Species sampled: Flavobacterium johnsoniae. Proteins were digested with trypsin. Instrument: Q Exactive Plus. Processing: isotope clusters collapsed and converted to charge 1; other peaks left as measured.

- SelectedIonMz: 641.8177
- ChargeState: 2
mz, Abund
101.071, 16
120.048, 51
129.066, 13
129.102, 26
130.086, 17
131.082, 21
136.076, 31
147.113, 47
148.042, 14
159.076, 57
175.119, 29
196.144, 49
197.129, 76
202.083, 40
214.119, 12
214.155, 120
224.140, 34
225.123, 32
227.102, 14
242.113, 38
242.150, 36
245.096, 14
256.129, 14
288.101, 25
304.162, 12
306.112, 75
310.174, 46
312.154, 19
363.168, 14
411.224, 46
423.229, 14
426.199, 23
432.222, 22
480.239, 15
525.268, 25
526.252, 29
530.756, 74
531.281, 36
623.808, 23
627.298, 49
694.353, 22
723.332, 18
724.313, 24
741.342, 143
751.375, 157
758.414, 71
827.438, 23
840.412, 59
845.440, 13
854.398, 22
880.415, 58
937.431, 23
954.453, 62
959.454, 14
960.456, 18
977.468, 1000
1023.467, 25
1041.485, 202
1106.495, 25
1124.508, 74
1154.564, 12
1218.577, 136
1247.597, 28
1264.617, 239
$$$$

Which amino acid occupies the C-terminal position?
K, that is, lysine.

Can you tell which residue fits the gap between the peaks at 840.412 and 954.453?
They sit 114.041 apart, and that matches asparagine (N) (residue mass 114.043).

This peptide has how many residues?
11 residues long.

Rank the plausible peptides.
QLSNVNTDTYK - 99%

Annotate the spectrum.
101.071: a1
129.102: y1-H2O
130.086: y1-NH3
136.076: imm. Y
147.113: y1
214.155: a2
224.140: b2-H2O
225.123: b2-NH3
242.150: b2
310.174: y2
312.154: b3-NH3
411.224: y3
426.199: b4-NH3
525.268: b5-NH3
526.252: y4
627.298: y5
723.332: y6-H2O
724.313: y6-NH3
741.342: y6
840.412: y7
854.398: b8-H2O
937.431: y8-NH3
954.453: y8
1023.467: y9-H2O
1041.485: y9
1154.564: y10